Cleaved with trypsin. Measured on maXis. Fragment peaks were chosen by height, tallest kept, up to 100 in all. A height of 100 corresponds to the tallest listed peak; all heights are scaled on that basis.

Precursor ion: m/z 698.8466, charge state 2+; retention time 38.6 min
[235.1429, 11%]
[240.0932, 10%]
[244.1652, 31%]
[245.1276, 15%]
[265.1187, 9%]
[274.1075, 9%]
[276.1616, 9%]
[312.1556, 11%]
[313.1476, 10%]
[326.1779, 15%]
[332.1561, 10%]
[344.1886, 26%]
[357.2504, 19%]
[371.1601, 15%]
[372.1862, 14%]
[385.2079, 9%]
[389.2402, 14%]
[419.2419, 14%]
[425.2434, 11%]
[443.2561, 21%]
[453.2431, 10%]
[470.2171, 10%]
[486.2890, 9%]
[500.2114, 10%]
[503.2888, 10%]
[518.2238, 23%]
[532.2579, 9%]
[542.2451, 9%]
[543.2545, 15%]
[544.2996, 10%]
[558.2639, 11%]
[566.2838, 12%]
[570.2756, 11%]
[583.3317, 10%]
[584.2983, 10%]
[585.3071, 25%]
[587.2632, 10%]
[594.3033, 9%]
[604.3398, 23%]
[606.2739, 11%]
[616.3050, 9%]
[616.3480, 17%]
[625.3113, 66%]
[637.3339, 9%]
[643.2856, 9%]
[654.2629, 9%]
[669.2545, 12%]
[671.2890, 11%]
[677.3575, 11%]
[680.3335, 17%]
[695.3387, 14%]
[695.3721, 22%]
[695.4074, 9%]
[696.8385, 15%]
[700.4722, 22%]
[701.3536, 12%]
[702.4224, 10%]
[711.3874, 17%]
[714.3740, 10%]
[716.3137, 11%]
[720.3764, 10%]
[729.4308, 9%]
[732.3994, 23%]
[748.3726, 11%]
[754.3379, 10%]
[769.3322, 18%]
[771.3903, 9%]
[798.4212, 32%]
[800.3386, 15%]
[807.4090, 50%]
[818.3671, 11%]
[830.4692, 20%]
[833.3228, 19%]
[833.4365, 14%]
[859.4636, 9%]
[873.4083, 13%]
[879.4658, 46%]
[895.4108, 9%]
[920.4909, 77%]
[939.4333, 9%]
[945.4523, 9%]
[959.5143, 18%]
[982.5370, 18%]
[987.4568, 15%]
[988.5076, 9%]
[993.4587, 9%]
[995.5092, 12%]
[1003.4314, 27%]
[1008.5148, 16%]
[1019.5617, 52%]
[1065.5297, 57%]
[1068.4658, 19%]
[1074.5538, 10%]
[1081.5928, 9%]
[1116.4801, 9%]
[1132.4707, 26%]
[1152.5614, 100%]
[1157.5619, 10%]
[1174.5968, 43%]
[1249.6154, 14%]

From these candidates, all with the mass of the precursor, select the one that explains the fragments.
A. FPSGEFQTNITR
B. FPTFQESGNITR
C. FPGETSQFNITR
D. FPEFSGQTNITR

Pick A, FPSGEFQTNITR. Matches among the b and y ions: 12 for A, 6 for B, 6 for C and 8 for D.

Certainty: very strong
Labelled peaks: 1152.56: y10 | 625.31: y11++ | 1065.53: y9 | 879.47: y7 | 732.40: y6 | 518.22: b5 | 604.34: y5 | 1008.51: y8 | 245.13: b2 | 1249.62: y11 | 503.29: y4 | 500.21: b5-H2O | 332.16: b3 | 616.31: y11-H2O++